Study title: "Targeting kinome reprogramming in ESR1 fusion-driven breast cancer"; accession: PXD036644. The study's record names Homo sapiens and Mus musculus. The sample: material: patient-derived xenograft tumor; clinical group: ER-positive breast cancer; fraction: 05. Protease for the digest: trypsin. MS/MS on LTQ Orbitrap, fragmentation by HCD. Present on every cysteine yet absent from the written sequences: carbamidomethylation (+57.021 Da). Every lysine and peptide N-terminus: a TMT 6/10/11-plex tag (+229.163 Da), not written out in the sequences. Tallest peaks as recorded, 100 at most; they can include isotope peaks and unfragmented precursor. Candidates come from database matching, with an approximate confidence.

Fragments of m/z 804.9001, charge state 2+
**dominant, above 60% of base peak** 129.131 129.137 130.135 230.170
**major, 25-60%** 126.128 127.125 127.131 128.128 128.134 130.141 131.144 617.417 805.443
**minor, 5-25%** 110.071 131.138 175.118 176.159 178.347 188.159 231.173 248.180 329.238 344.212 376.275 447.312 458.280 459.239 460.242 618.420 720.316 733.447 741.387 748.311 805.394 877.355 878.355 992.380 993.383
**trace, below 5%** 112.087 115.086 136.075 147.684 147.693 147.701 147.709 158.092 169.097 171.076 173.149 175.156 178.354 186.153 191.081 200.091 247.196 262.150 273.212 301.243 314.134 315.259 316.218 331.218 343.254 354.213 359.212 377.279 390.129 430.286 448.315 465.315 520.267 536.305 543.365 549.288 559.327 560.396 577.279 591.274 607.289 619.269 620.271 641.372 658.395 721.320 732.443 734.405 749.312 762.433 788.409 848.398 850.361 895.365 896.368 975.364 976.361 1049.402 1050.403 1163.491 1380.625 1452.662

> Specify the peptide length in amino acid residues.
10 residues in total.

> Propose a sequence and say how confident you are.
NDCEEN[Deamidated]GLAK
Estimated confidence: 0.99
Next best: none

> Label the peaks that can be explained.
m/z 126.13: tag reporter
m/z 127.13: tag reporter
m/z 127.13: tag reporter
m/z 128.13: tag reporter
m/z 128.13: tag reporter
m/z 129.13: tag reporter
m/z 129.14: tag reporter
m/z 130.14: tag reporter
m/z 130.14: tag reporter
m/z 131.14: tag reporter
m/z 131.14: tag reporter
m/z 230.17: tag ion
m/z 231.17: tag ion isotope
m/z 316.22: a1
m/z 344.21: b1
m/z 376.28: y1
m/z 377.28: y1 isotope
m/z 430.29: y2-NH3
m/z 447.31: y2
m/z 448.32: y2 isotope
m/z 459.24: b2
m/z 460.24: b2 isotope
m/z 543.37: y3-NH3
m/z 560.40: y3
m/z 591.27: a3
m/z 617.42: y4
m/z 618.42: y4 isotope
m/z 619.27: b3
m/z 620.27: b3 isotope
m/z 720.32: a4
m/z 721.32: a4 isotope
m/z 732.44: y5
m/z 748.31: b4
m/z 749.31: b4 isotope
m/z 877.36: b5
m/z 992.38: b6
m/z 993.38: b6 isotope
m/z 1049.40: b7

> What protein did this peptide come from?
17S U2 SnRNP complex component HTATSF1 (HTATSF1, O43719, Homo sapiens), residues 510 to 519.

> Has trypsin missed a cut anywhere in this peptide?
It has none.